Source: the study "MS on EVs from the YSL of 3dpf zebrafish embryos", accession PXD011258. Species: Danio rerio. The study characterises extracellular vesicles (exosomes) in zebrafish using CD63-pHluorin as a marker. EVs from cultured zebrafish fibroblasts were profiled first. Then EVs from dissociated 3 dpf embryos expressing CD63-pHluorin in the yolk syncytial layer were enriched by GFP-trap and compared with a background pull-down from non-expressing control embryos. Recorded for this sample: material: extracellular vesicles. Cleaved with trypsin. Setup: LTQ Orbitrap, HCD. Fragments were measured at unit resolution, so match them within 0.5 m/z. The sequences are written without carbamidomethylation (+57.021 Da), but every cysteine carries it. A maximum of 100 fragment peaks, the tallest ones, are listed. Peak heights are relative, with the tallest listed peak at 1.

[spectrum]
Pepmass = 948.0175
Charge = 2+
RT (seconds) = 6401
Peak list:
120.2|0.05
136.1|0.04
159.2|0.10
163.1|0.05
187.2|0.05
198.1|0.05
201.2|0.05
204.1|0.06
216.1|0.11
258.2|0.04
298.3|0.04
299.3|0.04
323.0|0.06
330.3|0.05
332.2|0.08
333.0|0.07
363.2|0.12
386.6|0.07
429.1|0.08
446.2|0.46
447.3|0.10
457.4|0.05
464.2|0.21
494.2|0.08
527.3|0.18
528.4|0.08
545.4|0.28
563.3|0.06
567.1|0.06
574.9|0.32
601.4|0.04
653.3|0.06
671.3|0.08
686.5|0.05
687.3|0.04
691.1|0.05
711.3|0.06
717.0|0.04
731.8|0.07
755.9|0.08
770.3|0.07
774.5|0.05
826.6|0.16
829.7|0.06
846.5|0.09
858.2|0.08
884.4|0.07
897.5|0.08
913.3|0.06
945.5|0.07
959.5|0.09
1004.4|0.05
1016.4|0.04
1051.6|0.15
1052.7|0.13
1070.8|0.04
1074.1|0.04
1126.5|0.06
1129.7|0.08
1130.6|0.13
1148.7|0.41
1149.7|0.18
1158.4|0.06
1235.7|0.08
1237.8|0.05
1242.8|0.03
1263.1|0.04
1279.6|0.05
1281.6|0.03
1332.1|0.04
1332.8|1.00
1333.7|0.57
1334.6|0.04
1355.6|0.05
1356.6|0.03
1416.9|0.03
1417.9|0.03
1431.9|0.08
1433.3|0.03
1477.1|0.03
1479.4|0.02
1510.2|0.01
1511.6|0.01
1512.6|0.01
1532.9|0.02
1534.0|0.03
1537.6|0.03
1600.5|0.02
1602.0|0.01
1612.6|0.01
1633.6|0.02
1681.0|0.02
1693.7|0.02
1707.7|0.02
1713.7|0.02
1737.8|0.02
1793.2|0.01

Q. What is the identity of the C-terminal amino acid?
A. It is lysine (K).

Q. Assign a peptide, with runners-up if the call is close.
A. NTFTVPSPPGAPEILAVGK
Probability: 0.99

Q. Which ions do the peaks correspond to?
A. y2 at 204.1 | y8 at 826.6 | y9 at 897.5 | y12 at 1148.7 | y12++ at 574.9 | y13 at 1235.7 | y14 at 1332.8 | y15 at 1431.9 | y16 at 1532.9 | b2 at 216.1 | b3 at 363.2 | b4 at 464.2 | b5 at 563.3 | y2-NH3 at 187.2 | y12-H2O at 1130.6 | b2-H2O at 198.1 | b4-H2O at 446.2 | b5-H2O at 545.4 | y11 or b11-H2O at 1051.6 | imm F at 120.2 | y12 isotope at 1149.7 | y14 isotope at 1333.7 | y16 isotope at 1534.0

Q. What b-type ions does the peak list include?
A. b2, b3, b4 and b5.

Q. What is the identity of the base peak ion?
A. That peak, m/z 1332.8, is y14: the last 14 residues (PSPPGAPEILAVGK), charge 1+.

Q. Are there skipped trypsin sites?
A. There are none.